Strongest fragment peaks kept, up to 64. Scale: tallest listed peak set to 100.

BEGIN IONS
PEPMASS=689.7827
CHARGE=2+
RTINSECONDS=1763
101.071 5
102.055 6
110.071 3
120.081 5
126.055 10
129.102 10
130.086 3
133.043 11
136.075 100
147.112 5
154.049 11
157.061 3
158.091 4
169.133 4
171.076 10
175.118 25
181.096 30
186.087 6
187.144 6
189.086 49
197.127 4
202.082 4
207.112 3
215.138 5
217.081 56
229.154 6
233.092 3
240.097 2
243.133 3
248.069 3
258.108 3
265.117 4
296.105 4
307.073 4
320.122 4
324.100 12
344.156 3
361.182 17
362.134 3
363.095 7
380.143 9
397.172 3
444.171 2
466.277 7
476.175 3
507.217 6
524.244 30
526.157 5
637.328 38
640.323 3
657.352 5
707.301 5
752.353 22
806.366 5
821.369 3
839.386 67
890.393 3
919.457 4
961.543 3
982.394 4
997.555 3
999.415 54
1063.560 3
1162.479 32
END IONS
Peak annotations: [(175.118, "y1"), (361.182, "y3"), (524.244, "y4"), (637.328, "y5"), (752.353, "y6"), (839.386, "y7"), (999.415, "y8"), (1162.479, "y9"), (217.081, "b2"), (380.143, "b3"), (158.091, "y1-NH3"), (344.156, "y3-NH3"), (507.217, "y4-NH3"), (821.369, "y7-H2O"), (982.394, "y8-NH3"), (362.134, "b3-H2O"), (189.086, "a2"), (248.069, "int. C[Carbamidomethyl]S"), (296.105, "int. YC[Carbamidomethyl]-CO"), (324.100, "int. YC[Carbamidomethyl]"), (363.095, "int. C[Carbamidomethyl]SD"), (476.175, "int. C[Carbamidomethyl]SDI"), (526.157, "int. YC[Carbamidomethyl]SD"), (102.055, "immonium E"), (133.043, "immonium C(cam)"), (136.075, "immonium Y")]
Peptide matches:
1. SEYC[Carbamidomethyl]SDIYGER, confident
Modifications: carbamidomethylation on C4
Formula: C57H83N15O23S
Precursor mass error: +0.1 ppm
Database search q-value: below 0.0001
Stretches of unproven order: S1-E2, G9-E10

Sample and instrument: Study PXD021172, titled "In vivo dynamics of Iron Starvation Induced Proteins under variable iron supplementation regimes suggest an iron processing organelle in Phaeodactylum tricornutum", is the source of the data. Organism of origin: Phaeodactylum tricornutum. Digestion enzyme: trypsin. Source instrument: Q Exactive Plus.